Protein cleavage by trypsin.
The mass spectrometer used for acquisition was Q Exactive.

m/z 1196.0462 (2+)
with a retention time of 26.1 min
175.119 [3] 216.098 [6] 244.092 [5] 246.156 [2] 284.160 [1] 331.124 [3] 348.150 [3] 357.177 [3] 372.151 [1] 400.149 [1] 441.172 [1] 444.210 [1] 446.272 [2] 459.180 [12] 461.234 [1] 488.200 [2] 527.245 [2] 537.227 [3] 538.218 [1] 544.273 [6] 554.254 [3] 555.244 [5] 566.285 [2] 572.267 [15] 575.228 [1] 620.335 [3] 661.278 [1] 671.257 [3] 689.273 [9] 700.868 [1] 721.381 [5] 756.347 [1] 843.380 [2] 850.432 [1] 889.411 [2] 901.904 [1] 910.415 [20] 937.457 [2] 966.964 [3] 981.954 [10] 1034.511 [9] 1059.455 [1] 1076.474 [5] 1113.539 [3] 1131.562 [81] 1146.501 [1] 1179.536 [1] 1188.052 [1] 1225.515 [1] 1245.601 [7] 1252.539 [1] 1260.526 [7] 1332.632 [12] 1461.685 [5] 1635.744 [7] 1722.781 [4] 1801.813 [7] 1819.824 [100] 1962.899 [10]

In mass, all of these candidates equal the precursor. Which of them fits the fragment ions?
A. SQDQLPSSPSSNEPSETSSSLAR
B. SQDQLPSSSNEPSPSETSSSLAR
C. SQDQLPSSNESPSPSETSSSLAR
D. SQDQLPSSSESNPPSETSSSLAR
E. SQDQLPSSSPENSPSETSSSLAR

Final answer: D, SQDQLPSSSESNPPSETSSSLAR.

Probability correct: 99%
Peak identities:
m/z 175.119: y1
m/z 246.156: y2
m/z 446.272: y4
m/z 620.335: y6
m/z 721.381: y7
m/z 850.432: y8
m/z 937.457: y9
m/z 1034.511: y10
m/z 1131.562: y11
m/z 566.285: y11(2+)
m/z 1245.601: y12
m/z 1332.632: y13
m/z 1461.685: y14
m/z 1635.744: y16
m/z 1722.781: y17
m/z 1819.824: y18
m/z 910.415: y18(2+)
m/z 966.964: y19(2+)
m/z 216.098: b2
m/z 331.124: b3
m/z 459.180: b4
m/z 572.267: b5
m/z 756.347: b7
m/z 843.380: b8
m/z 1059.455: b10
m/z 1146.501: b11
m/z 1260.526: b12
m/z 1113.539: y11-H2O
m/z 1801.813: y18-H2O
m/z 901.904: y18-NH3(2+)
m/z 441.172: b4-H2O
m/z 554.254: b5-H2O
m/z 555.244: b5-NH3
m/z 544.273: a5
m/z 244.092: int. QD
m/z 357.177: int. DQL
m/z 372.151: int. QDQ
m/z 488.200: int. PSSSE
m/z 575.228: int. PSSSES